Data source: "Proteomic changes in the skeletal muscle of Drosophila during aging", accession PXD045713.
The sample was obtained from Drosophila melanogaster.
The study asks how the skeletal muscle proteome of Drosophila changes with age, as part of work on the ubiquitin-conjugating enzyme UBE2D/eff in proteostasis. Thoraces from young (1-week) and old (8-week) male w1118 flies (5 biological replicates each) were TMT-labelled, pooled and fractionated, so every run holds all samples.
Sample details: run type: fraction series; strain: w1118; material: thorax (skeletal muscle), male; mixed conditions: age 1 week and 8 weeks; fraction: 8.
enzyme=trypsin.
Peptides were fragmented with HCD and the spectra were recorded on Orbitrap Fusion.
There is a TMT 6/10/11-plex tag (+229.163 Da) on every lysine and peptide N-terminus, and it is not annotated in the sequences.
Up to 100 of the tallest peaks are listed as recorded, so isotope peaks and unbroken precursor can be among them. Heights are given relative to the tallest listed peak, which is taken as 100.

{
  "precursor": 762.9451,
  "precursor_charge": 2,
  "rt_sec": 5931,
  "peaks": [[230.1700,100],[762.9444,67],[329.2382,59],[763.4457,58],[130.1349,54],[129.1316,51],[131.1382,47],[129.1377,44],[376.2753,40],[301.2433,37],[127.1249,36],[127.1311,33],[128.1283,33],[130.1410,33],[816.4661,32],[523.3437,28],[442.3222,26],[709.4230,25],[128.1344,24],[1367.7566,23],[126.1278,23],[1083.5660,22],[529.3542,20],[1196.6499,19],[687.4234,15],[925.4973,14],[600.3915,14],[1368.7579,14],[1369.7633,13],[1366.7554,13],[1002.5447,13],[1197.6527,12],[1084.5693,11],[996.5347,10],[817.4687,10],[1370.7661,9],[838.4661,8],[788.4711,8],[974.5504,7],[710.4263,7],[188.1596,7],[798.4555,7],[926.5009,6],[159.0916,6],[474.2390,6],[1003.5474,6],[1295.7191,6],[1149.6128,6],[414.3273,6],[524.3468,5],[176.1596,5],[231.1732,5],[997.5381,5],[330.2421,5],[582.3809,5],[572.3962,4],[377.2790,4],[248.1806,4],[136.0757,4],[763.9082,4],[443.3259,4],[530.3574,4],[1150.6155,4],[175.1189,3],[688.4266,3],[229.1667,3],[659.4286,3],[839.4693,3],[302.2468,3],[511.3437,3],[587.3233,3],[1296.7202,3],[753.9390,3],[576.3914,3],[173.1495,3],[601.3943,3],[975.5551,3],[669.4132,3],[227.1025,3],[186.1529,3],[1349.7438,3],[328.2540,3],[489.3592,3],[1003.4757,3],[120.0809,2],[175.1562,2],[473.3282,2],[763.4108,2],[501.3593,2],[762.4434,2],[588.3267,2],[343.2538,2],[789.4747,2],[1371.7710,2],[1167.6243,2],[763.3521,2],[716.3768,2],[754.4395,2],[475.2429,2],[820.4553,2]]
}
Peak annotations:
376.2753 y(1)
523.3437 y(2)
709.4230 y(3)
838.4661 y(4)
925.4973 y(5)
996.5347 y(6)
1083.5660 y(7)
1196.6499 y(8)
329.2382 b(1)
442.3222 b(2)
529.3542 b(3)
600.3915 b(4)
687.4234 b(5)
816.4661 b(6)
1002.5447 b(7)
1149.6128 b(8)
820.4553 y(4)-18
511.3437 b(3)-18
582.3809 b(4)-18
669.4132 b(5)-18
798.4555 b(6)-18
301.2433 a(1)
414.3273 a(2)
501.3593 a(3)
572.3962 a(4)
659.4286 a(5)
788.4711 a(6)
974.5504 a(7)
753.9390 prec-18^2
762.9444 prec^2
120.0809 F immonium
159.0916 W immonium
230.1700 tag ion
126.1278 reporter ion
127.1249 reporter ion
127.1311 reporter ion
128.1283 reporter ion
128.1344 reporter ion
129.1316 reporter ion
129.1377 reporter ion
130.1349 reporter ion
130.1410 reporter ion
131.1382 reporter ion
231.1732 tag ion M+1
302.2468 a(1) M+1
330.2421 b(1) M+1
377.2790 y(1) M+1
443.3259 b(2) M+1
524.3468 y(2) M+1
530.3574 b(3) M+1
601.3943 b(4) M+1
688.4266 b(5) M+1
710.4263 y(3) M+1
754.4395 prec-18^2 M+1
763.4457 prec^2 M+1
789.4747 a(6) M+1
817.4687 b(6) M+1
839.4693 y(4) M+1
926.5009 y(5) M+1
975.5551 a(7) M+1
997.5381 y(6) M+1
1003.5474 b(7) M+1
1084.5693 y(7) M+1
1150.6155 b(8) M+1
1197.6527 y(8) M+1
Suggested sequence: VISASEWFK
Posterior probability: 0.99
Error: +0.2 ppm
Bonds covered: 8 of 8
Precursor neutral mass: 1523.876 Da
Order not fixed by the main ion series: none